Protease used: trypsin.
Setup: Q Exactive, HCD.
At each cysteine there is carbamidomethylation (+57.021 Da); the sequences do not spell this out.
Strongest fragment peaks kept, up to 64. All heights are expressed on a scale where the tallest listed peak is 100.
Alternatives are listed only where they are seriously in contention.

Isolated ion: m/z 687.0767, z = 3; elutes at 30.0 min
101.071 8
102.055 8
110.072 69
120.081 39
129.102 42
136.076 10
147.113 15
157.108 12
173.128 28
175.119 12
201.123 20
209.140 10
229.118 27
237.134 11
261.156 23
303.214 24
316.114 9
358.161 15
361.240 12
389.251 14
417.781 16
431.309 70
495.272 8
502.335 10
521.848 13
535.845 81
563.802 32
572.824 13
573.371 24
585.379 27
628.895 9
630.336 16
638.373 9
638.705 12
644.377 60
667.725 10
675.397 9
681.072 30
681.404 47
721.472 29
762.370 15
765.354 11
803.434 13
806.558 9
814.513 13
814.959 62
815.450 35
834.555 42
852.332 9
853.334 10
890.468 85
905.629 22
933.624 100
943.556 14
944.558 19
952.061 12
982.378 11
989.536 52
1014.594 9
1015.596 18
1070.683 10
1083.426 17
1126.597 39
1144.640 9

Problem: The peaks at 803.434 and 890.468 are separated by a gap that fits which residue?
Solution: Spacing 87.034 -> serine (S), residue mass 87.032.

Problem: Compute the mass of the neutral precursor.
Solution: The expression (m/z − 1.00728) × 3 evaluates to 2058.208 Da.

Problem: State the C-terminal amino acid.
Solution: Lysine [K].

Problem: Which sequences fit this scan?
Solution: RPLILQLVHVSQEDKRK
Probability correct: 99%

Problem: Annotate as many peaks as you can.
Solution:
- immonium Q, 101.07
- immonium E, 102.06
- immonium H, 110.07
- y1-H2O, 129.10
- y1, 147.11
- b3-H2O(2+), 175.12
- b2-NH3, 237.13
- y2, 303.21
- b6(2+), 361.24
- b7(2+), 417.78
- y3, 431.31
- y8(2+), 495.27
- b9(2+), 535.85
- y9(2+), 563.80
- b10(2+), 585.38
- b11(2+), 628.90
- prec-H2O(3+), 681.07
- prec-NH3(3+), 681.40
- b6, 721.47
- y6, 803.43
- a7, 806.56
- b14(2+), 814.96
- b7, 834.56
- y7, 890.47
- a8, 905.63
- b8, 933.62
- y16(2+), 952.06
- y8, 989.54
- b9, 1070.68
- y9, 1126.60
Likely co-fragmented peptide: LDEAEQLALKGGK, charge 2, m/z 686.38; its peaks: b2 229.12, y3 261.16, b3 358.16, y4 389.25, y5 502.34, y6 573.37, y8 814.51, y9 943.56, y10 1014.59